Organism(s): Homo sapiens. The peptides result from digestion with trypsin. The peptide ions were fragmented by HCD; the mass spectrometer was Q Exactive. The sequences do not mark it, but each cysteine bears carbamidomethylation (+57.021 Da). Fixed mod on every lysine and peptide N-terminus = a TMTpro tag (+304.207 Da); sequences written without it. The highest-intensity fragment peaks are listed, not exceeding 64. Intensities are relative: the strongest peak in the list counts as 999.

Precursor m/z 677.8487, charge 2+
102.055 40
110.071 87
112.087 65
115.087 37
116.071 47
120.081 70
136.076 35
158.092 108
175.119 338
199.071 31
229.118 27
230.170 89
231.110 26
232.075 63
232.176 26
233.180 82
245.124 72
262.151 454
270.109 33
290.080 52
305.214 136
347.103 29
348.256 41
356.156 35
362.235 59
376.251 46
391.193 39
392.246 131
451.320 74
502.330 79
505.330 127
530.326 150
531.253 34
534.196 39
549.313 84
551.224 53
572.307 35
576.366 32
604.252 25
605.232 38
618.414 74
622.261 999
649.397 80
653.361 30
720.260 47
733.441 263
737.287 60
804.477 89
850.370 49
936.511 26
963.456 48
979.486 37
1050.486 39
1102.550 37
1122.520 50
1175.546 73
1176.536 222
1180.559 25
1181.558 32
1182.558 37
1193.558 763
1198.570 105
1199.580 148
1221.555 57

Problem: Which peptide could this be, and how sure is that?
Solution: SLLDACESR
Chance of being right: 99%

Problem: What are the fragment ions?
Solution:
| m/z | ion |
|---|---|
| 175.119 | y1 |
| 262.151 | y2 |
| 391.193 | y3 |
| 551.224 | y4 |
| 622.261 | y5 |
| 737.287 | y6 |
| 850.370 | y7 |
| 963.456 | y8 |
| 392.246 | b1 |
| 505.330 | b2 |
| 618.414 | b3 |
| 733.441 | b4 |
| 804.477 | b5 |
| 158.092 | y1-NH3 |
| 245.124 | y2-NH3 |
| 534.196 | y4-NH3 |
| 604.252 | y5-H2O |
| 605.232 | y5-NH3 |
| 720.260 | y6-NH3 |
| 229.118 | int(LD) |
| 232.075 | int(AC) |
| 290.080 | int(CE) |
| 347.103 | int(DAC) |
| 102.055 | immonium E |
| 112.087 | immonium R-NH3 |
| 305.214 | cleaved tag |

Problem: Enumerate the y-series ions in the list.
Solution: y1, y2, y3, y4, y5, y6, y7 and y8.

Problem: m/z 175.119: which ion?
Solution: m/z 175.119 is y1: the last residue (R), charge 1+.